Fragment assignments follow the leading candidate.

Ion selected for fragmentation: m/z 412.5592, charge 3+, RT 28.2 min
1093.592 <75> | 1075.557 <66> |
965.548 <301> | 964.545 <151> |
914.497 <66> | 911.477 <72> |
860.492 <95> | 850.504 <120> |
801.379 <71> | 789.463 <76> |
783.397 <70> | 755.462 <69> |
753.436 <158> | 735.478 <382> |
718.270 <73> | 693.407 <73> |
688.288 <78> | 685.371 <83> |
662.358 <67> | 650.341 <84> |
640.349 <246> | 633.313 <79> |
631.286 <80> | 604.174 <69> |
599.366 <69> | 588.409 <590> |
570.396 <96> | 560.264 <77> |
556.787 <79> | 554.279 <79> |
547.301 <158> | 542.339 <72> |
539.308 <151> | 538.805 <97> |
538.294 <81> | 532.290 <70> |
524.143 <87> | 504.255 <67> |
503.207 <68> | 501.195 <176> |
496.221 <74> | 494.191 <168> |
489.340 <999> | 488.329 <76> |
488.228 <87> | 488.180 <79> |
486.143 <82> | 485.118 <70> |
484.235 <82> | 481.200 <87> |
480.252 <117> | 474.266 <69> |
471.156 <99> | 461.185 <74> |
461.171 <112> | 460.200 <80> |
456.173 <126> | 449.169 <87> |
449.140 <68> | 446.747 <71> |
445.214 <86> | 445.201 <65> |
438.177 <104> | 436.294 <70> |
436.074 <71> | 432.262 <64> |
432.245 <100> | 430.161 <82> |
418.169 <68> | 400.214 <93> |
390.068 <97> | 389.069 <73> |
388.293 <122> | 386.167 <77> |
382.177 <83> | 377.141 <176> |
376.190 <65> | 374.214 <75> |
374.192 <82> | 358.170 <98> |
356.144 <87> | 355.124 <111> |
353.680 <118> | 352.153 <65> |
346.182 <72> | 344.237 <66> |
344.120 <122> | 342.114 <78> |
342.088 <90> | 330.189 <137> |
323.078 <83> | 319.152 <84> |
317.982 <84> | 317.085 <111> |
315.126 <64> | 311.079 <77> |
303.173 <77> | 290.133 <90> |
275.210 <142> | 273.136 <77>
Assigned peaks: [(275.210, "y2 +KK"), (388.293, "y3 +L"), (489.340, "y4 +T"), (588.409, "y5 +V"), (735.478, "y6 +F"), (850.504, "y7 +D"), (964.545, "y8 +N"), (1093.592, "y9 +E"), (547.301, "y9++"), (386.167, "b4"), (501.195, "b5 +D"), (570.396, "y5-H2O"), (474.266, "y8-NH3++"), (538.294, "y9-H2O++"), (430.161, "AEND internal")]
Likeliest peptide: AAENDFVTLKK
Estimated confidence: firm, 99%
PTMs: none | Theoretical neutral mass: 1234.6558 Da | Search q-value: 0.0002 | Species: Homo sapiens | Precursor neutral mass: 1234.656 Da | Specificity: one end was not made by the enzyme | Stretches of unproven order: none

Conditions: Sample origin: Homo sapiens. Enzyme used for proteolysis: trypsin. The mass spectrometer used for acquisition was timsTOF Pro.